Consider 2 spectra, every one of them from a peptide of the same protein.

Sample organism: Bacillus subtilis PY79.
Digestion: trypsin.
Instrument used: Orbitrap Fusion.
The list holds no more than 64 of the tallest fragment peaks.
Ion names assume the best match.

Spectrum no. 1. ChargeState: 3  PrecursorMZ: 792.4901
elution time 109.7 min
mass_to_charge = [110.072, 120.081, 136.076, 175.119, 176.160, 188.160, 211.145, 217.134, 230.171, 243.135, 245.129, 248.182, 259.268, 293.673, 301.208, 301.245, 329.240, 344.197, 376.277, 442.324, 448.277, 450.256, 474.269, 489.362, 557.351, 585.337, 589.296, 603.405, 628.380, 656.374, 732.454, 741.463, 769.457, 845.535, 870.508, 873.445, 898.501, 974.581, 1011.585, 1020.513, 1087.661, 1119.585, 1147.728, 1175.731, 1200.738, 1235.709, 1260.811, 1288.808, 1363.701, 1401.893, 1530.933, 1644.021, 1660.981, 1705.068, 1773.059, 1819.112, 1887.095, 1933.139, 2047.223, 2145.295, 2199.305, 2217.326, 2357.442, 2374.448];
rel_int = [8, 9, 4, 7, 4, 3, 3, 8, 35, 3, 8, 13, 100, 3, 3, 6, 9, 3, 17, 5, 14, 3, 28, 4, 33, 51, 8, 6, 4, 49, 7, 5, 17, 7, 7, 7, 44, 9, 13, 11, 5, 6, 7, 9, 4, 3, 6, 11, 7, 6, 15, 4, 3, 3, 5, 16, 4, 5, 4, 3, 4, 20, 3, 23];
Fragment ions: 376.277 [y1 +K[TMT6plex]], 489.362 [y2 +L], 603.405 [y3 +N], 732.454 [y4 +E], 845.535 [y5 +L], 974.581 [y6 +E], 1087.661 [y7 +I], 1200.738 [y8 +L], 1705.068 [y10 +K[TMT6plex]F], 1819.112 [y11 +N], 2047.223 [y13 +LN[Deamidated]], 329.240 [b1 +[TMT6plex]-V], 442.324 [b2 +L], 557.351 [b3 +N[Deamidated]], 1175.731 [b6 +NK[TMT6plex]F], 1288.808 [b7 +L], 1401.893 [b8 +I], 1530.933 [b9 +E], 1644.021 [b10 +L], 1773.059 [b11 +E], 1887.095 [b12 +N], 301.245 [a1], 1147.728 [a6], 1260.811 [a7], 120.081 [immonium F], 230.171 [whole tag]
Candidate: [TMT6plex]-VLN[Deamidated]NK[TMT6plex]FLIELENLK[TMT6plex]
Posterior probability: 98%
Runners-up: none found

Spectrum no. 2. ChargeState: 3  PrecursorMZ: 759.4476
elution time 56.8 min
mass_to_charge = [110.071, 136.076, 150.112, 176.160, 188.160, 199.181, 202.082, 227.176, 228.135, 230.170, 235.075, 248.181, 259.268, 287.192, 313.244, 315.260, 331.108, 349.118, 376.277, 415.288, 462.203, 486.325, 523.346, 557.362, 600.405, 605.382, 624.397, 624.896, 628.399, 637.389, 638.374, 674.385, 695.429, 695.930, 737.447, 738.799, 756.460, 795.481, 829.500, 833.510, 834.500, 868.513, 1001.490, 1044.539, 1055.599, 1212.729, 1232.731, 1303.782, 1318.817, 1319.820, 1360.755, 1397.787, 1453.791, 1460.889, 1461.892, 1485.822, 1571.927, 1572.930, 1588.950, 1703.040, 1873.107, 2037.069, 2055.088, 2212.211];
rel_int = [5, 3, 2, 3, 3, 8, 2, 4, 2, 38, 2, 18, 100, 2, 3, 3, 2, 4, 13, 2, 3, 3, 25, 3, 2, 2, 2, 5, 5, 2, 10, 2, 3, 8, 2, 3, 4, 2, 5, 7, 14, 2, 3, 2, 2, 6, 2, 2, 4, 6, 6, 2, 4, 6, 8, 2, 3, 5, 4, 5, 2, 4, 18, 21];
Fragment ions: 376.277 [y1 +K[TMT6plex]], 523.346 [y2 +F], 637.389 [y3 +N], 833.510 [y5 +PV], 624.397 [y7(2+) +GK[TMT6plex]], 1318.817 [y8 +A], 695.429 [y9(2+) +A], 1460.889 [y10 +A], 1588.950 [y11 +Q], 227.176 [b2 +II], 1571.927 [y11-17], 199.181 [a2], 230.170 [whole tag], 1319.820 [y8 iso1], 1461.892 [y10 iso1]
Candidate: IINSM[Oxidation]LQAAAGK[TMT6plex]PVNFK[TMT6plex]
Posterior probability: 99%
Runners-up: none found

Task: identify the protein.
Global transcriptional regulator CodY (codY, P39779).

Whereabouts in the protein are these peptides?
IINSMLQAAAGKPVNFK (9-25), VLNNKFLIELENLK (244-257).

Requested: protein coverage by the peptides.
31 of 259 residues (12%).